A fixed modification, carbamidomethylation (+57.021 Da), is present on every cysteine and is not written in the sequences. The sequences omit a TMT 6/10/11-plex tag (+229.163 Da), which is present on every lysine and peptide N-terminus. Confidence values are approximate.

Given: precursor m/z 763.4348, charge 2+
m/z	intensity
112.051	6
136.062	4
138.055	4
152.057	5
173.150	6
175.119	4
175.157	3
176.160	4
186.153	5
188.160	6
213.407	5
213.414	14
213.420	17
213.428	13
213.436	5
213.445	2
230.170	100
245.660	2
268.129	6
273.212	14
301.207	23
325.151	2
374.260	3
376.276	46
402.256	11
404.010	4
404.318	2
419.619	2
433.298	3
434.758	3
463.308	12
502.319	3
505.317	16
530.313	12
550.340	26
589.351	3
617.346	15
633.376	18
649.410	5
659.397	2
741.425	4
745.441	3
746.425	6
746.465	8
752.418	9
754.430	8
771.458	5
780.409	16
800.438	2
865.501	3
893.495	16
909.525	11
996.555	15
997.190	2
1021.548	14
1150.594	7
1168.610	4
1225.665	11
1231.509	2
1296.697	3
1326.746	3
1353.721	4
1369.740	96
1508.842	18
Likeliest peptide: ATQSYLQEK
Match confidence: 0.99
PTMs: only the fixed ones | Monoisotopic mass: 1524.8554 Da | Precursor error: -0.2 ppm | Matched intensity: 54% | Cleavages seen: 8 of 8 | Order not fixed by the main ion series: none
Ion assignments: 376.276 y1, 505.317 y2, 633.376 y3, 746.465 y4, 909.525 y5, 996.555 y6, 1225.665 y8, 301.207 b1, 402.256 b2, 530.313 b3, 617.346 b4, 780.409 b5, 893.495 b6, 1021.548 b7, 1150.594 b8, 273.212 a1, 374.260 a2, 502.319 a3, 589.351 a4, 752.418 a5, 865.501 a6, 754.430 precursor-H2O 2+, 230.170 whole tag

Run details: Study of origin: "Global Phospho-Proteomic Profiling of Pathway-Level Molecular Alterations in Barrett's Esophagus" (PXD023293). organism=Homo sapiens. Sample details: material: esophageal biopsy; multiplexed: Barrett's esophagus, paired adjacent normal and non-Barrett's control biopsies. Protease: trypsin. The instrument was Q Exactive HF-X. Fragment peaks have been charge-reduced to 1+ wherever their charge could be determined.